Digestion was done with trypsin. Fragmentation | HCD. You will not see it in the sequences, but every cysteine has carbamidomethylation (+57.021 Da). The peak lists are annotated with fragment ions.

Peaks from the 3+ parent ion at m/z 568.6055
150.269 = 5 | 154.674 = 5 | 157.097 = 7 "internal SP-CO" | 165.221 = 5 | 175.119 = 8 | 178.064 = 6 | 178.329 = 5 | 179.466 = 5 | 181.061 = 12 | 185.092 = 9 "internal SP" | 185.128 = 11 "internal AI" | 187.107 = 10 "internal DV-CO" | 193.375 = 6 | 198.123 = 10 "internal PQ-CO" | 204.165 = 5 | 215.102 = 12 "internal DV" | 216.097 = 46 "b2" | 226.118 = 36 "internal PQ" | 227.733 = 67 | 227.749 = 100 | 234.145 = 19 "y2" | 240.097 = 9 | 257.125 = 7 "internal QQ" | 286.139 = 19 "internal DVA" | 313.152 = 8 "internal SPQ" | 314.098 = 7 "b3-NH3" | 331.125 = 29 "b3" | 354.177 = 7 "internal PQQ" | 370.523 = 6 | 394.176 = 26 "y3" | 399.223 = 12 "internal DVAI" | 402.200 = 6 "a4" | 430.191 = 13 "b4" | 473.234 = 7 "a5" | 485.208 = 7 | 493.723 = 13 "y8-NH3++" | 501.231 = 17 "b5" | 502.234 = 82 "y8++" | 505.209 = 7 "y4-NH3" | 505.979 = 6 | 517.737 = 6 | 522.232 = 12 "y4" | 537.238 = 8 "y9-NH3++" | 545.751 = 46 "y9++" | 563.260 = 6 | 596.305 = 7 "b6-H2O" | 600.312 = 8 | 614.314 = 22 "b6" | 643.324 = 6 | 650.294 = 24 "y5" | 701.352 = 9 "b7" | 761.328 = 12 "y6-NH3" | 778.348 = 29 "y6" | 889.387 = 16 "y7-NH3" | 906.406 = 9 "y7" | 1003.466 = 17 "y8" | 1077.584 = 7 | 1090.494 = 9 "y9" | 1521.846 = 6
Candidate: SQDVAISPQQQQCSK [99%]
Modified residues: only the fixed ones | Molecular formula: C68H114N22O27S | Theoretical neutral mass: 1702.7944 Da | Share of listed intensity explained: 68%